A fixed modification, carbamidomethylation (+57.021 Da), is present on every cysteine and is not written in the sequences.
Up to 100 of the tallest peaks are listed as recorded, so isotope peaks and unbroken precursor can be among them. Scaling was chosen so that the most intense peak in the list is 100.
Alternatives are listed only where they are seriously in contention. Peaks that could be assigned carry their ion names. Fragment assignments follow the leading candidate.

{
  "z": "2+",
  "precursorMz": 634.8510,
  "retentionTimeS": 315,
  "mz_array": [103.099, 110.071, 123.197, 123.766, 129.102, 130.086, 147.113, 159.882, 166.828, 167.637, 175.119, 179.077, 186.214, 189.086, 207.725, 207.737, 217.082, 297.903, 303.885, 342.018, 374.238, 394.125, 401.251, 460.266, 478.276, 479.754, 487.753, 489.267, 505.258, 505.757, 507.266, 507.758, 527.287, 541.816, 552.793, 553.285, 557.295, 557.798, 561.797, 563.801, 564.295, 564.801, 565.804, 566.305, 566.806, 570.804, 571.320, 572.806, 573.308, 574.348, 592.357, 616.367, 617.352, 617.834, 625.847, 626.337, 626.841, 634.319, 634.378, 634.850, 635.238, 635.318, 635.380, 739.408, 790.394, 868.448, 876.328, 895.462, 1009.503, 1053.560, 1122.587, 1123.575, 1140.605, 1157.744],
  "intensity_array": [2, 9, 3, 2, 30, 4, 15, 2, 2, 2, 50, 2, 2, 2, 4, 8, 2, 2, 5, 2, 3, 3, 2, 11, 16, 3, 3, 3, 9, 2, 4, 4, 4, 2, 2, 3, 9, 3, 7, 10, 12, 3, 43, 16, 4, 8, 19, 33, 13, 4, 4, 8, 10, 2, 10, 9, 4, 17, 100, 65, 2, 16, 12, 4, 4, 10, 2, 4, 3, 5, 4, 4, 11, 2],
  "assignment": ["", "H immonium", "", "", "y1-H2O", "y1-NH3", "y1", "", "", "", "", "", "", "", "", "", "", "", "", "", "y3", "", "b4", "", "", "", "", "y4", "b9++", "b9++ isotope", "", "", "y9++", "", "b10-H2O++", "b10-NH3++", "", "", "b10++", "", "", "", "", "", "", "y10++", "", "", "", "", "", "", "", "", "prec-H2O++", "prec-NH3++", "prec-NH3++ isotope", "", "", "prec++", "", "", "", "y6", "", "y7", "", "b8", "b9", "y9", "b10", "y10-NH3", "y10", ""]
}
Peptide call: KSGKEHIDNIK, probability 99%
Chemical formula: C54H93N17O18
Mass error: -0.8 ppm
Cleavages seen: 8 of 10
Protein: Caveolae-associated protein 4 (CAVIN4, Q5BKX8)
Protein's organism: Homo sapiens
Precursor neutral mass: 1267.687 Da
Order taken from the database: G3-K4, H6-I7

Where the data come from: Sample source (organism): Homo sapiens. Digest: trypsin. The peptide ions were fragmented by HCD; the mass spectrometer was Q Exactive.